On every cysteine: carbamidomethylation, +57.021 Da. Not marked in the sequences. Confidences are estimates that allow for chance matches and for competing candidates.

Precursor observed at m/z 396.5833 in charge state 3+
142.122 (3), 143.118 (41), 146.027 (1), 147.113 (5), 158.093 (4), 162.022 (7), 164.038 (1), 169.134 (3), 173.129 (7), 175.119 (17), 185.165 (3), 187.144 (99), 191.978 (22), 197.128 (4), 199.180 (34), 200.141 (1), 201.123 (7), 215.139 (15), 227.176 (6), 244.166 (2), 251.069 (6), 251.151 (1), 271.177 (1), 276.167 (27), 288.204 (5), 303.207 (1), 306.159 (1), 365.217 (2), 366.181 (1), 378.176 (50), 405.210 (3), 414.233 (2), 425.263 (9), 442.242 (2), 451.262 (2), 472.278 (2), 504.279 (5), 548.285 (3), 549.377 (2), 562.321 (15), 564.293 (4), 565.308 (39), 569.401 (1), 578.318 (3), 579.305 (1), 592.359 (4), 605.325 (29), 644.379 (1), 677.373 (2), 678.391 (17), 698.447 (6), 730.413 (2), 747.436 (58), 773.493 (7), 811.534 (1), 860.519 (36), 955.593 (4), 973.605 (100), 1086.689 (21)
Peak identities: {"y1": 175.119, "y2": 276.167, "y3": 405.210, "y4": 504.279, "y5": 605.325, "y6": 747.436, "y7": 860.519, "y8": 973.605, "y9": 1086.689, "b2": 215.139, "y1-NH3": 158.093, "y6-NH3": 730.413, "y6-H2O(2+)": 365.217, "y8-H2O": 955.593, "b2-H2O": 197.128, "a2": 187.144, "internal TV-CO": 173.129, "internal LL-CO": 199.180, "internal TV": 201.123, "internal LL": 227.176, "internal K[Methyl]T": 244.166, "internal K[Methyl]TVE": 472.278}
Possible sequences:
  TLLIK[Methyl]TVETR [good]
Modifications: methylation on K5
Molecular formula: C53H98N14O16
Precursor mass error: -0.4 ppm
Explained intensity: 64%
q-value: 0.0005
Neutral mass: 1186.728 Da

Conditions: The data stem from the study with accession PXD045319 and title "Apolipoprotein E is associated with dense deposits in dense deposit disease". This sample is of Homo sapiens origin. The sample: material: laser-microdissected glomeruli (FFPE kidney biopsy); clinical group: C3 glomerulonephritis. Peptides were generated by digestion with trypsin.